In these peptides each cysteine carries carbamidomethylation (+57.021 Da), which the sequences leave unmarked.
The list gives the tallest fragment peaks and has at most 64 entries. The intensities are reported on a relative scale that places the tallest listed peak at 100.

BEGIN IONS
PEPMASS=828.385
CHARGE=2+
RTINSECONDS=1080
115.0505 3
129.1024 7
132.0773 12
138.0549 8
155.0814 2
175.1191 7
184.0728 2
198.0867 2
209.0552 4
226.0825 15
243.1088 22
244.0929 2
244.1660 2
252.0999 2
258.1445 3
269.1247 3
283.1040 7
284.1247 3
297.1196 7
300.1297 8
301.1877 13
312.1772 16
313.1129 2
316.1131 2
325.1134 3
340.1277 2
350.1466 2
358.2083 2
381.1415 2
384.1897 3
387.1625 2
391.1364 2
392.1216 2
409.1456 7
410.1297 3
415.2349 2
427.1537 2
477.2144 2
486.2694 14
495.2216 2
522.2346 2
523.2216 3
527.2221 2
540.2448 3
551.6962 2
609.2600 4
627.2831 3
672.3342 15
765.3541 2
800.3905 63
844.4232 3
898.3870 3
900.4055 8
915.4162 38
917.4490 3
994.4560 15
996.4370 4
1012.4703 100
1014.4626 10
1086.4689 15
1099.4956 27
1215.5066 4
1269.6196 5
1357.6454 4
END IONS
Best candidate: NQGSGLSPN[Deamidated]GAGEGQGPK
Confidence in the match: 0.99
Alternatives: -
Monoisotopic mass: 1654.7547 Da | Cleavages seen: 11 of 17 | Residues whose order the peaks leave open: N1-Q2, G5-L6, G10-A11, G12-E13, G14-Q15, P17-K18
Assignments:
1012.4703  y_11
800.3905  y_9
915.4162  y_10
1099.4956  y_12
243.1088  b_2
994.4560  y_11-H2O
226.0825  b_2-NH3
672.3342  y_7
486.2694  y_5
301.1877  y_3
300.1297  b_3
129.1024  y_1-H2O
283.1040  b_3-NH3
1269.6196  y_14
898.3870  y_10-NH3
258.1445  int(SGL)
540.2448  b_6-NH3
387.1625  b_4
244.0929  int(N[Deamidated]GA)
155.0814  int(GP)
427.1537  b_5-NH3
244.1660  y_2

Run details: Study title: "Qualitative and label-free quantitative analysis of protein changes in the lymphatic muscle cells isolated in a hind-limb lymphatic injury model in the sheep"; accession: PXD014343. The origin of the sample is Ovis aries. Experimental condition: material: primary lymphatic muscle cells (cultured); medium: DMEM high glucose with 10% fetal bovine serum; pooling: cells pooled from three sheep by leg of origin. Protease used: trypsin. Instrument for these spectra: Q Exactive.